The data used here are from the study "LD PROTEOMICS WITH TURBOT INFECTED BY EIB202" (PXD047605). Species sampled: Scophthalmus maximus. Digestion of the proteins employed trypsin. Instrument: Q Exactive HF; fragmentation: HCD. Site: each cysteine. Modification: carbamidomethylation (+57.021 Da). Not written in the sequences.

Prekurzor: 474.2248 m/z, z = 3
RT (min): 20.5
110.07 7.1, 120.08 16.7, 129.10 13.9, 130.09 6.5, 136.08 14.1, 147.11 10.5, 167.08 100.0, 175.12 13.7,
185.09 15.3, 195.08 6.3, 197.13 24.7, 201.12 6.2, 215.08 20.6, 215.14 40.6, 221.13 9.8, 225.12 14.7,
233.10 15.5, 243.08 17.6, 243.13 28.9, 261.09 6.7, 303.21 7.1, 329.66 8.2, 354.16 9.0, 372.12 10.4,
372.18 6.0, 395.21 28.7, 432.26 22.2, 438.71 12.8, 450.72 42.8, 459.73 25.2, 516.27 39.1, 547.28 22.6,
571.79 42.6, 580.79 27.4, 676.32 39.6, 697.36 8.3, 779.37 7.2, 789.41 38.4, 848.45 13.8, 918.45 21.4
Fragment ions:
  147.11 y1
  303.21 y2
  432.26 y3
  547.28 y4
  676.32 y5
  789.41 y6
  395.21 y6^2
  918.45 y7
  459.73 y7^2
  516.27 y8^2
  580.79 y9^2
  261.09 b2
  129.10 y1-H2O
  130.09 y1-NH3
  329.66 y5-H2O^2
  450.72 y7-H2O^2
  571.79 y9-H2O^2
  243.08 b2-H2O
  372.12 b3-H2O
  233.10 a2
  215.14 int. EL-CO
  225.12 int. EL-H2O
  243.13 int. EL
  354.16 int. ELE-H2O
  372.18 int. ELE
Peptide call: EMELELEDERK, secure
Molecular formula: C58H97N15O24S | Error: -1.8 ppm | Explained intensity: 66% | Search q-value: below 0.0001 | Order taken from the database: E1-M2